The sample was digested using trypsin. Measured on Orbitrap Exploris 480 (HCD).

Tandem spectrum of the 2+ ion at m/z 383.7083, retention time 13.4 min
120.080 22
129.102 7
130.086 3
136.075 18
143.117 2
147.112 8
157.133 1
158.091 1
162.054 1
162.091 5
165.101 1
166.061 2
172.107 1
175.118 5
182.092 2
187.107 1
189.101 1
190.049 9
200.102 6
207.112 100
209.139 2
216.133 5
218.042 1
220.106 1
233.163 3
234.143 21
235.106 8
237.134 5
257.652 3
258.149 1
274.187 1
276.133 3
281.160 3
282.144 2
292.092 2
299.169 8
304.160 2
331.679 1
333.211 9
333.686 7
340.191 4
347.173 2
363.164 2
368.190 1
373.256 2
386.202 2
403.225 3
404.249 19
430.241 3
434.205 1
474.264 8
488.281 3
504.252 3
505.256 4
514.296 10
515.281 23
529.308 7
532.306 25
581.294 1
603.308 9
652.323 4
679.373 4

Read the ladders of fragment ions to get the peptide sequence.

The precursor's neutral mass is 765.402 Da, given m/z 383.7083 and charge 2+.

y series | from C-terminus | start H2O + H+ (19.018):
y1 147.112: +128.094 = K
y2 234.143: +87.031 = S
y3 333.211: +99.068 = V
y4 404.249: +71.038 = A
y5 532.306: +128.057 = Q
y6 679.373: +147.067 = F
MH+ exceeds the last y ion by 87.04, corresponding to S

b ions in order from the N-terminus, measured from a proton (1.007):
b2 235.106: +234.099 = perhaps A + Y, or F + S, or H + P (order unknown)
b3 363.164: +128.058 = Q
b4 434.205: +71.041 = A
Difference between MH+ less water and the last b ion: 314.19 = perhaps K + W (order unknown)

The peptide that matches is SFQAVSK, with a calculated mass of 765.402 Da.

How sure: 99%
Peaks accounted for: F immonium at 120.080, y1-H2O at 129.102, y1-NH3 at 130.086, y1 at 147.112, internal QA-CO at 172.107, internal VS at 187.107, internal QA at 200.102, a2 at 207.112, y2-H2O at 216.133, y2 at 234.143, b2 at 235.106, y5-H2O²⁺ at 257.652, internal FQ at 276.133, internal QAV at 299.169, y6-NH3²⁺ at 331.679, y3 at 333.211, y6²⁺ at 340.191, b3 at 363.164, internal QAVS at 386.202, y4 at 404.249, b4 at 434.205, y5-H2O at 514.296, y5-NH3 at 515.281, y5 at 532.306, y6 at 679.373